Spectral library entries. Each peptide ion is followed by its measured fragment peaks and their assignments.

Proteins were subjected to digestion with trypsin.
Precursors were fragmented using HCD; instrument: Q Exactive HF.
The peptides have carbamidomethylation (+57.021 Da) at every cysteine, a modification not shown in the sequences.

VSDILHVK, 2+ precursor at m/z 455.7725
101.071 [21]
102.055 [8]
103.039 [89]
103.075 [6]
104.053 [11]
110.072 [48] imm. H
112.086 [8]
115.087 [12]
116.071 [10]
117.055 [29]
119.082 [6]
120.081 [80]
129.066 [8]
129.102 [84] y1-18
130.086 [37] y1-17
131.118 [7]
133.086 [7]
136.076 [51]
140.082 [8]
141.102 [9]
143.118 [9]
147.113 [64] y1
158.092 [11]
159.076 [9]
159.091 [7]
159.113 [42] a2
169.060 [22]
169.097 [26] b2-18
171.113 [9]
173.128 [33]
175.070 [6]
175.119 [40]
185.165 [19]
186.087 [12]
186.123 [22]
187.107 [83] b2
197.129 [6]
201.123 [30]
210.148 [6]
212.139 [7]
215.103 [10]
225.123 [11]
237.134 [21]
239.089 [45]
242.150 [20]
246.181 [32] y2
251.149 [9]
255.145 [100]
262.150 [29]
272.170 [8]
284.196 [7]
297.119 [10]
302.134 [9] b3
315.201 [8]
322.188 [29]
350.220 [7] LHV internal
354.140 [10]
383.238 [38] y3
390.704 [10]
391.176 [7]
392.698 [45]
393.227 [39]
406.238 [8] y7(2+)
407.708 [33]
412.725 [8]
413.711 [12]
414.205 [10]
417.710 [10]
422.714 [94]
423.712 [25]
439.195 [7]
479.261 [10] DILH internal
496.328 [17] y4
526.276 [9]
531.249 [31]
538.296 [7]
540.290 [7]
566.293 [21]
578.327 [19]
597.313 [42]
609.405 [27] y5
630.321 [29]
665.356 [29] b6
669.367 [20]
683.443 [9]
724.444 [35] y6
762.404 [10]
811.468 [95] y7
Est. probability: 99%

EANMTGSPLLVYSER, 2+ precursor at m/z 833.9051
109.488 [6]
173.092 [7] a2
175.118 [12] y1
183.076 [24] b2-18
189.570 [7]
201.086 [7] b2
218.096 [10] NM-28 internal
246.090 [8] NM internal
297.120 [68] b3-18
315.130 [62] b3
370.173 [10]
391.195 [11] y3
554.255 [60] y4
653.322 [27] y5
791.375 [41]
976.549 [100] y8
1063.576 [31] y9
1120.603 [88] y10
1122.588 [10]
1221.648 [81] y11
Est. probability: 99%